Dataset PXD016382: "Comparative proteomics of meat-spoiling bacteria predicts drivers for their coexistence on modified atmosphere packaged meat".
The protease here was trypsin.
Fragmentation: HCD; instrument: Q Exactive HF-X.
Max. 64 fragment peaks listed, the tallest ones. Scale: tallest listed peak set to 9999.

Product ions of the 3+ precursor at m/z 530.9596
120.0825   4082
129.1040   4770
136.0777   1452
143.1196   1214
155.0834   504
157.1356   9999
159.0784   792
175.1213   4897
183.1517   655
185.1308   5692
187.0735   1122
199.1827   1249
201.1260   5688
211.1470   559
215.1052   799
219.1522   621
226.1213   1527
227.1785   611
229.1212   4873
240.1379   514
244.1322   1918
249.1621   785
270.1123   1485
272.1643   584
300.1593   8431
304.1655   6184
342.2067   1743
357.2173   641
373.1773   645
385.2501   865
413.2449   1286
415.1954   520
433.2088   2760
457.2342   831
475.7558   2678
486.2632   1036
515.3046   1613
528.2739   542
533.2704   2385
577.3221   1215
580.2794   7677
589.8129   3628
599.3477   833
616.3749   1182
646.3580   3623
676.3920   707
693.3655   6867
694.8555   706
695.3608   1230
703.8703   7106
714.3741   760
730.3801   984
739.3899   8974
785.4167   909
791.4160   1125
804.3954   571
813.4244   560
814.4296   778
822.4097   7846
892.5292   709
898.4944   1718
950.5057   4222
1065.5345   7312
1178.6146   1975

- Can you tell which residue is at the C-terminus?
  Arginine [R].

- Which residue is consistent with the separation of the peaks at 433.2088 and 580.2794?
  Subtraction gives 147.0706, which matches the residue mass of phenylalanine (F) (147.0684).

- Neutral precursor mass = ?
  Subtract 1.00728 from the m/z and multiply the result by 3: 1589.857 Da.

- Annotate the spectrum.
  {"175.1213": "y1", "304.1655": "y2", "433.2088": "y3", "580.2794": "y4", "693.3655": "y5", "822.4097": "y6", "950.5057": "y7", "475.7558": "y7^2+", "1065.5345": "y8", "533.2704": "y8^2+", "1178.6146": "y9", "589.8129": "y9^2+", "646.3580": "y10^2+", "703.8703": "y11^2+", "739.3899": "y12^2+", "185.1308": "b2", "300.1593": "b3", "413.2449": "b4", "898.4944": "b8", "415.1954": "y3-18", "804.3954": "y6-18", "695.3608": "y11-17^2+", "730.3801": "y12-18^2+", "157.1356": "a2", "272.1643": "a3", "385.2501": "a4", "159.0784": "int. AD-28", "187.0735": "int. AD", "199.1827": "int. LL-28", "201.1260": "int. DL-28", "227.1785": "int. LL", "229.1212": "int. DL", "244.1322": "int. DK", "342.2067": "int. DLL", "357.2173": "int. LDK", "373.1773": "int. DKE", "457.2342": "int. DLLD", "486.2632": "int. LDKE", "120.0825": "imm(F)"}

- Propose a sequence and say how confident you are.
  IADLLDKEIFEER (99%)

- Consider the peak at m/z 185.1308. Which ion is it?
  At m/z 185.1308: b2, corresponding to the first 2 residues (IA), charge 1+.